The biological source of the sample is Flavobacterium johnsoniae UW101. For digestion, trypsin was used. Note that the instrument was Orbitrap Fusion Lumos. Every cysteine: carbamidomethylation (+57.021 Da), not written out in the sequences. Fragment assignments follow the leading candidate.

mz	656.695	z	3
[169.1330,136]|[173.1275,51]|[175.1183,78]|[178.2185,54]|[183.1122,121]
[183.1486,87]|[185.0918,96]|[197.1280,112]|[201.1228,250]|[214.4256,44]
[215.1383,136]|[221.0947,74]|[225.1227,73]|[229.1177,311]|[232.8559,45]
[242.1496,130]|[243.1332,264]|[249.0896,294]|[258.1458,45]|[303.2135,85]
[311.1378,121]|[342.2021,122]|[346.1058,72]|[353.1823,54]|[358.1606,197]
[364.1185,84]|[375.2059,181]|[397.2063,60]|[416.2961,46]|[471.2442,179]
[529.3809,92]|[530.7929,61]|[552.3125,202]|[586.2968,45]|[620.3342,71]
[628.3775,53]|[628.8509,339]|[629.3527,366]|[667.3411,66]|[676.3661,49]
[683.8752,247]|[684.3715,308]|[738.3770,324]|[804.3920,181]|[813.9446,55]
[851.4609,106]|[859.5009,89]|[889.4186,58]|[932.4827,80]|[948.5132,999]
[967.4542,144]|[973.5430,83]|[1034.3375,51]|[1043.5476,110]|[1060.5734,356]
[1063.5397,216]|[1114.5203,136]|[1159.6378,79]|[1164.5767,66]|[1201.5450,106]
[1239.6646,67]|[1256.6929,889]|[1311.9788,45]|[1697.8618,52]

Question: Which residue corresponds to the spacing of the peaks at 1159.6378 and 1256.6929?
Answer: The separation is 97.0551, consistent with proline (P) at residue mass 97.0528.

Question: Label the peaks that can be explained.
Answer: [(303.2135, "y2"), (416.2961, "y3"), (529.3809, "y4"), (859.5009, "y7"), (973.5430, "y8"), (1060.5734, "y9"), (530.7929, "y9++"), (1159.6378, "y10"), (1256.6929, "y11"), (628.8509, "y11++"), (813.9446, "y14++"), (229.1177, "b2"), (342.2021, "b3"), (471.2442, "b4"), (1043.5476, "y9-NH3"), (1239.6646, "y11-NH3"), (620.3342, "y11-NH3++"), (683.8752, "y12-H2O++"), (684.3715, "y12-NH3++"), (201.1228, "a2"), (358.1606, "int(DLE)"), (629.3527, "y11++ 13C")]

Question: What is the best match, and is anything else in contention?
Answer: IDLEIQPVSNSQDLLRK (prob. 99%)

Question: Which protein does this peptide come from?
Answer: TonB-dependent receptor (Fjoh_3901, A5FD15), residues 115 to 131.

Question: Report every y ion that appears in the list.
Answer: y2, y3, y4, y7, y8, y9, y10, y11 and y14.